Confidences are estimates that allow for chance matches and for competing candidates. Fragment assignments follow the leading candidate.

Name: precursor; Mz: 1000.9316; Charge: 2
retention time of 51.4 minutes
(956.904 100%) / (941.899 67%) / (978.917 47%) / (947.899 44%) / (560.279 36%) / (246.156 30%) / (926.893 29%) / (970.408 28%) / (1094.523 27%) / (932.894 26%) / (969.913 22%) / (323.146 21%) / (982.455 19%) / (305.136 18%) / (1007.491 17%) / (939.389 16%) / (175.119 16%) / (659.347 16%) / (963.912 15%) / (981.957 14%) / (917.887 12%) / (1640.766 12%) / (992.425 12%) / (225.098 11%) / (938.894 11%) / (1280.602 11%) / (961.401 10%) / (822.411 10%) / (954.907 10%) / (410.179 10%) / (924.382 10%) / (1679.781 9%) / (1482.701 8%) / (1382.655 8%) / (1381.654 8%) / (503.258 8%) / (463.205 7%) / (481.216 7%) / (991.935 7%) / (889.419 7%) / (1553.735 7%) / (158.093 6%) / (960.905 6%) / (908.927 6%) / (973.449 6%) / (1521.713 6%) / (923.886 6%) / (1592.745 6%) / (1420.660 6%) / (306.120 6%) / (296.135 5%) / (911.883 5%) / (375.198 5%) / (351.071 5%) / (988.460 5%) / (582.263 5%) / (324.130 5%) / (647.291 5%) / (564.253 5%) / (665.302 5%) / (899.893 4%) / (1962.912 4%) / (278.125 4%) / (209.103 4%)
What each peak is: none made
ID: not identified
Precursor neutral mass: 1999.849 Da

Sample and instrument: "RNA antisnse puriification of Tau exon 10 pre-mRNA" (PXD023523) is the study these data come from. The sample was prepared from Homo sapiens. Sample details: strain: SH-SY5Y; material: cells; genotype: stably expressing Tau minigene; treatment: GAPDH mRNA probe pull-down (control); extract: RNA antisense purification after UV crosslinking. enzyme=trypsin. Fragmentation: HCD; instrument: Q Exactive HF.